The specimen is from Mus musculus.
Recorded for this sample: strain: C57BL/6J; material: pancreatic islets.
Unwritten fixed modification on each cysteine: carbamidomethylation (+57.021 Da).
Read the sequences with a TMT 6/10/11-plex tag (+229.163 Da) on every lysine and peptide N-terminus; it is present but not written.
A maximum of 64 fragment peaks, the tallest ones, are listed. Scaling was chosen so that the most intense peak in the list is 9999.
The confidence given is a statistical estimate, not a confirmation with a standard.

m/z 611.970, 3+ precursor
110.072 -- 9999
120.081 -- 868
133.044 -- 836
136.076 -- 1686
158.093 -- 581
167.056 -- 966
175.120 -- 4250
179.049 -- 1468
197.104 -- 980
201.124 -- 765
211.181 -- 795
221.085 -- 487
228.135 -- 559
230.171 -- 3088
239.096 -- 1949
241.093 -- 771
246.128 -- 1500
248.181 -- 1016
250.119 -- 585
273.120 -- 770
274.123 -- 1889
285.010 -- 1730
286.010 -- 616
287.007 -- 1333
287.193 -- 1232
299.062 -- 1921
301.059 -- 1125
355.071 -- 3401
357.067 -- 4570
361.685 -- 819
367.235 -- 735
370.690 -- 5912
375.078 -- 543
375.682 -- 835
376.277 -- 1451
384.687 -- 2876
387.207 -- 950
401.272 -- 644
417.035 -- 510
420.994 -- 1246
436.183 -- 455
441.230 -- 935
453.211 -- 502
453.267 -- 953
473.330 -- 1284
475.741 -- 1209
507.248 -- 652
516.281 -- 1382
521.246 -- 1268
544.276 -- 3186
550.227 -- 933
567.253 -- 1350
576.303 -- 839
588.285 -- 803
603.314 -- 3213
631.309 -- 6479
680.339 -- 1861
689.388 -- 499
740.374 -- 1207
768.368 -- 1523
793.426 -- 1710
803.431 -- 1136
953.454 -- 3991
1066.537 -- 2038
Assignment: GPCSHLCLINYN[Deamidated]R
Conf.: 99%
Runners-up: none close
PTMs: deamidation on N12
Molecular formula: C75[13C]4H125N22[15N]O23S2
Calculated monoisotopic mass: 1832.8865 Da
Matched intensity: 59%
Bonds covered: 10 of 12
Measured neutral mass: 1832.888 Da
Annotated peaks: H immonium at 110.072, b4 at 631.309, y1 at 175.120, y7 at 953.454, a4 at 603.314, b3 at 544.276, intact tag at 230.171, b5^2 at 384.687, y8 at 1066.537, LC internal at 274.123, y5 at 680.339, y6 at 793.426, Y immonium at 136.076, b5 at 768.368, LC-CO internal at 246.128, a3 at 516.281, y4 at 567.253, b7^2 at 521.246, b1 at 287.193, a5 at 740.374, LCL internal at 387.207, b6^2 at 441.230, y4-NH3 at 550.227, C(cam) immonium at 133.044, b5-H2O^2 at 375.682, y2-NH3 at 273.120, y1-NH3 at 158.093, IN internal at 228.135, y3 at 453.211, y3-NH3 at 436.183